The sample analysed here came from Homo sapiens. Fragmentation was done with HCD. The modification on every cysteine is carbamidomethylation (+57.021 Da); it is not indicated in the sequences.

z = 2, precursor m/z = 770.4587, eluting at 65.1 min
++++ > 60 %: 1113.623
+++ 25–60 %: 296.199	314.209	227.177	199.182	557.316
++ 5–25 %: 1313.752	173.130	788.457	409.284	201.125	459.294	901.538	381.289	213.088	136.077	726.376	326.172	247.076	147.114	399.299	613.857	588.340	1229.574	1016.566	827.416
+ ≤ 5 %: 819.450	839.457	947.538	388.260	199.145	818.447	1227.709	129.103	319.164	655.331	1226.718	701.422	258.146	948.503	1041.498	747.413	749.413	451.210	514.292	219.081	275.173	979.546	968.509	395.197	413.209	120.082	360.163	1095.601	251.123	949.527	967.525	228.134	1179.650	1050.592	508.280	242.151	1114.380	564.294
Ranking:
1. LLSLPDISLEALQK (prob. 0.99)
Modifications: none | Precursor error: +7.1 ppm | Share of listed intensity explained: 80% | Backbone bonds with an ion: 12 of 13 | Source protein: Interferon-inducible GTPase 5 (IRGC, Q6NXR0) | Position in protein: 245-258 | Species: Homo sapiens
Fragment assignments:
147.114	y1
275.173	y2
388.260	y3
459.294	y4
588.340	y5
701.422	y6
788.457	y7
901.538	y8
1016.566	y9
1113.623	y10
557.316	y10^2
1226.718	y11
613.857	y11^2
1313.752	y12
227.177	b2
314.209	b3
129.103	y1-18
258.146	y2-17
1095.601	y10-18
296.199	b3-18
409.284	b4-18
199.182	a2
173.130	int LS-28
201.125	int LS
213.088	int PD
242.151	int LQ
326.172	int LPD
413.209	int SLPD
655.331	int PDISLE